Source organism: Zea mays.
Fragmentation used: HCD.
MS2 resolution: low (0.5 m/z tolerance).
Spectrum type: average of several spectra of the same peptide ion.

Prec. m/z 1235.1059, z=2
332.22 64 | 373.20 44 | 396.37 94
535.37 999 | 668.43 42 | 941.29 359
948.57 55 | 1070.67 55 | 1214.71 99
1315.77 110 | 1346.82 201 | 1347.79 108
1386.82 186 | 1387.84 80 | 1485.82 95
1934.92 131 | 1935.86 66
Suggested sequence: WEGSEPGLGAVATGSHVDAIPFSGK - 90%
Modified residues: none | Formula: C110H165N29O36 | Matched intensity: 81% | Bond coverage: 8 of 24
Fragment annotation: 535.37: y5, 941.29: y20^2, 1386.82: y14, 1934.92: b20, 1315.77: y13, 1214.71: y12, 1485.82: y15, 1387.84: y14 13C, 1935.86: b20 13C, 1070.67: y10, 373.20: b3, 668.43: b6-H2O